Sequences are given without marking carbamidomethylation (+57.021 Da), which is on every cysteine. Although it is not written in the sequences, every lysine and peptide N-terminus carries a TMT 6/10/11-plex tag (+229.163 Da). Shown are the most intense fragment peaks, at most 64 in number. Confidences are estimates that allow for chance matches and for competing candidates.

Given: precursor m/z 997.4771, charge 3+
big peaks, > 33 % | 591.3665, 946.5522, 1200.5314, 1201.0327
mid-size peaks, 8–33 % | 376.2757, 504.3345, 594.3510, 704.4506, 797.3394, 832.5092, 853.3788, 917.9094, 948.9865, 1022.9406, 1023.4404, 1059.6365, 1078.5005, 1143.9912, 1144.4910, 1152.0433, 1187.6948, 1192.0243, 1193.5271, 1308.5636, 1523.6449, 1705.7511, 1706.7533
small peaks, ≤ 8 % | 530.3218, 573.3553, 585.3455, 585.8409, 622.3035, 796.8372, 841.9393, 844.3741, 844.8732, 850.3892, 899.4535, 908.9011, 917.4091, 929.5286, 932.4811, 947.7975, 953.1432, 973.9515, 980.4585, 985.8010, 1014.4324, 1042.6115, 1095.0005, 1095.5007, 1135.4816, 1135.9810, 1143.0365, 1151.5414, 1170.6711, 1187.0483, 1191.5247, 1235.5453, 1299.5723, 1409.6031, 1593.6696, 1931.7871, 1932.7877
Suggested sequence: NYDNNDLDDTNS[Phospho]IQLNQISQK (0.98)
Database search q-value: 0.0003 | Organism: Plasmodium falciparum | Precursor neutral mass: 2989.409 Da | Order not fixed by the main ion series: N1-D3, D6-L7, S12-I13
Identified fragments: [(376.2757, "y1"), (504.3345, "y2"), (591.3665, "y3"), (704.4506, "y4"), (832.5092, "y5"), (946.5522, "y6"), (1059.6365, "y7"), (530.3218, "y7++"), (1187.6948, "y8"), (594.3510, "y8++"), (841.9393, "y12++"), (899.4535, "y13++"), (622.3035, "b3"), (850.3892, "b5"), (1078.5005, "b7"), (1193.5271, "b8"), (1308.5636, "b9"), (1409.6031, "b10"), (1523.6449, "b11"), (1931.7871, "b14"), (573.3553, "y3-H2O"), (929.5286, "y6-NH3"), (1042.6115, "y7-NH3"), (1170.6711, "y8-NH3"), (585.3455, "y8-H2O++"), (585.8409, "y8-NH3++"), (1705.7511, "b13-H3PO4"), (1706.7533, "b13-H3PO4 isotope"), (1932.7877, "b14 isotope")]

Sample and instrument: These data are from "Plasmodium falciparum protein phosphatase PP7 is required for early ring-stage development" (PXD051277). Taxonomy: Plasmodium falciparum 3D7. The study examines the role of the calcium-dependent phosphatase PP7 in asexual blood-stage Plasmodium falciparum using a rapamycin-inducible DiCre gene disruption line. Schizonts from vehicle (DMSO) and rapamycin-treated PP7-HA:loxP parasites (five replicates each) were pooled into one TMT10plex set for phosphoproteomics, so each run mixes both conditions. Recorded for this sample: strain: 3D7 DiCre PP7-HA:loxP; material: schizonts (saponin-lysed parasite pellet); medium: RPMI 1640 with Albumax II in human erythrocytes; extract: SMOAC phosphopeptide enrichment, basic reversed-phase fractionation; tmt channels: vehicle (DMSO) vs rapamycin-induced PP7 disruption, 5 each; fraction: fraction 4. Protein digestion was performed with trypsin. Which instrument and fragmentation? Orbitrap Eclipse and CID.